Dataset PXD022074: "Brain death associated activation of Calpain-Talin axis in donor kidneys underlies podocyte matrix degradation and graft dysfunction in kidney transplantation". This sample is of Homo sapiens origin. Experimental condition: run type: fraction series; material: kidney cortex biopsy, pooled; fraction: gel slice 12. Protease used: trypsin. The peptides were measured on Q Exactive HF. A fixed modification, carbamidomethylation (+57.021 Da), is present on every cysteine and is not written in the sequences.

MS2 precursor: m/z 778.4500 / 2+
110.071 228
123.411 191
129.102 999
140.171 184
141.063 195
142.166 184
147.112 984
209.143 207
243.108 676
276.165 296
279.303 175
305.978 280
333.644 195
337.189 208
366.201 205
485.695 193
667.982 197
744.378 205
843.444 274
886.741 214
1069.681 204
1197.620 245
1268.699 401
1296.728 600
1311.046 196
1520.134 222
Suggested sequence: NQMITRVPLGSVIK
Est. probability: 0.99
Monoisotopic mass: 1554.8916 Da; Error: -3.9 ppm; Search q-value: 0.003; Species: Homo sapiens; Measured neutral mass: 1554.885 Da; Order not fixed by the main ion series: N1-Q2, M3-I4, T5-R6, P8-S11
Interpreted peaks:
- 129.102: y(1)-H2O
- 147.112: y(1)
- 243.108: b(2)
- 744.378: b(6)
- 843.444: b(7)
- 1069.681: y(10)
- 1197.620: b(11)
- 1296.728: b(12)